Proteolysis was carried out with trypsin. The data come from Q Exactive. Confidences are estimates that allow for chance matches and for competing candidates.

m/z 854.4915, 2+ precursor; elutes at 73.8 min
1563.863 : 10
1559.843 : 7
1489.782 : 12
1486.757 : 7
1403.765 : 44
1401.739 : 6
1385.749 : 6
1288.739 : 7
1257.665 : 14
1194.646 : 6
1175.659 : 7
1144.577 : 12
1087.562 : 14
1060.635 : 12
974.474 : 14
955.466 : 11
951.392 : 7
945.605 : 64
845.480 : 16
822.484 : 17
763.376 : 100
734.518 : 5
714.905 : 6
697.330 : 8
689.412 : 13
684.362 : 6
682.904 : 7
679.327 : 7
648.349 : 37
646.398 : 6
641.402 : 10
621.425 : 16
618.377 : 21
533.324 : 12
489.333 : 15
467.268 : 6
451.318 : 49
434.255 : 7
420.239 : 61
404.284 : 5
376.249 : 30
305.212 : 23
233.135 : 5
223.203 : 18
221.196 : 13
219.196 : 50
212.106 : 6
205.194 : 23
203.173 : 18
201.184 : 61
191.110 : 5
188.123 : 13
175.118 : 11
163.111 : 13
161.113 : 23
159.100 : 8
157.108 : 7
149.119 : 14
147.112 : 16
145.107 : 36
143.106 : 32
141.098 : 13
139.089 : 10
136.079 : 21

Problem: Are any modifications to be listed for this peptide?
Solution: Yes; an iTRAQ 8-plex tag on the N-terminus and an iTRAQ 8-plex tag on K10.

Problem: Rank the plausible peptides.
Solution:
  (+304.21)-DLDDPNLGLK(+304.21)	very high, 99%

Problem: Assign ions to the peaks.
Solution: 763.376 is b4, 945.605 is y6, 420.239 is b1, 451.318 is y1, 648.349 is b3, 305.212 is tag ion, 621.425 is y3, 845.480 is precursor-18(2+), 974.474 is b6, 1257.665 is b9, 1087.562 is b7, 1144.577 is b8, 1060.635 is y7, 533.324 is b2, 1175.659 is y8, 1288.739 is y9

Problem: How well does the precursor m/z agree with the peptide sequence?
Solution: The calculated value is m/z 854.4905, and the resulting error is +1.2 ppm.

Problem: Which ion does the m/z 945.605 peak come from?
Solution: Identity of m/z 945.605: y6 - the last 6 residues (PNLGLK), charge 1+.

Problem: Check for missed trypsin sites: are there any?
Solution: No, none.

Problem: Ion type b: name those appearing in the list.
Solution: b1, b2, b3, b4, b6, b7, b8 and b9.